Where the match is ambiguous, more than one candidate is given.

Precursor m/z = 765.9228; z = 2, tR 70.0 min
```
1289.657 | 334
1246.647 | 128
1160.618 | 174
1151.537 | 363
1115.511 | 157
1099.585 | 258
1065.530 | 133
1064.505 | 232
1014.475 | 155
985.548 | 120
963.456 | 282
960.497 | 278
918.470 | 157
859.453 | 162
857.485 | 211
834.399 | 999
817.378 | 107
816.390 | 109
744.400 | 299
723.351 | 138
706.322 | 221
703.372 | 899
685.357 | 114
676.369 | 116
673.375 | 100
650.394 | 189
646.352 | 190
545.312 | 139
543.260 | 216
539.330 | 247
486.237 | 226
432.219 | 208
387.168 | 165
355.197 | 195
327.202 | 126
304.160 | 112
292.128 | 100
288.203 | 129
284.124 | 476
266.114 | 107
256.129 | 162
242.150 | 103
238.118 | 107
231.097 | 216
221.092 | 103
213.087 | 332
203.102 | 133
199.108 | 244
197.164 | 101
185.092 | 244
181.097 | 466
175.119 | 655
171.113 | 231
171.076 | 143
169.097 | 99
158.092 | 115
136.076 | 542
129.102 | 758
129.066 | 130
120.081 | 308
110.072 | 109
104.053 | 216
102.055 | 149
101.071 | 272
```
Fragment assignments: {"y1": 175.12, "y2": 288.20, "y7": 859.45, "y8": 960.50, "y10": 1160.62, "y11": 1289.66, "b9": 985.55, "y1-NH3": 158.09, "imm E": 102.06}
First choice: KIESLTAEIEELR [probable, 90%]
PTMs: none
Molecular formula: C66H115N17O24
Monoisotopic mass: 1529.8301 Da
Precursor mass error: +0.6 ppm
Explained intensity: 14%
Bond coverage: 7 of 12
Precursor neutral mass: 1529.831 Da
Order not fixed by the main ion series: K1-I2, S4-L5, A7-I9

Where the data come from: Species of origin: Arabidopsis thaliana. Proteins were cut into peptides with trypsin. Spectra were acquired by HCD fragmentation; the instrument was Q Exactive HF-X.